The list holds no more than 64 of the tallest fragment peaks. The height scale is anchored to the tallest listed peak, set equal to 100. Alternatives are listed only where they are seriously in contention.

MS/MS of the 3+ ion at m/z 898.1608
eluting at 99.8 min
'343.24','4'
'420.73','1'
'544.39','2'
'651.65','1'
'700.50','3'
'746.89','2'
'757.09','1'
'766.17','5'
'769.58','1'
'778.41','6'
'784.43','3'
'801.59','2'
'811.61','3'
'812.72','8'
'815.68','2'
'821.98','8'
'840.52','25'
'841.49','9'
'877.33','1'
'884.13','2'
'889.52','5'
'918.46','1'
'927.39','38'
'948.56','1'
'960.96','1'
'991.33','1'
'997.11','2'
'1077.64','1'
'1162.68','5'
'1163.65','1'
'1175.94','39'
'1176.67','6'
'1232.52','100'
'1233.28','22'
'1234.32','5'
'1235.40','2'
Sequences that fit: {"[+229.1629]-ATAAPAGAPPQPQDLEFTK[+229.1629]LPN": "99%"}
Modified residues: a TMT 6/10/11-plex tag on the N-terminus and a TMT 6/10/11-plex tag on K19; Elemental formula: C116[13C]8H196N28[15N]2O36; Precursor error: -1.2 ppm; Explained intensity: 75%; Cleavages seen: 9 of 21; Source protein: Cytochrome b-c1 complex subunit 2, mitochondrial (UQCRC2, P22695); Location: 24-45; Observed mass: 2691.461 Da; Specificity: one end was not made by the enzyme
Identified fragments: [(343.24, "y3"), (544.39, "b4"), (700.50, "y4"), (766.17, "y11++"), (784.43, "y5-NH3"), (801.59, "y5"), (840.52, "b8"), (841.49, "b8 isotope"), (927.39, "y14++"), (948.56, "y6"), (997.11, "b18++"), (1077.64, "y7"), (1162.68, "b11"), (1163.65, "b11 isotope"), (1175.94, "b19++"), (1232.52, "b20++")]

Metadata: Sample origin: Homo sapiens. Proteolysis was carried out with trypsin. Fragmentation was carried out by CID, with Orbitrap Fusion Lumos as the instrument. Fragment m/z values are accurate only to about 0.5.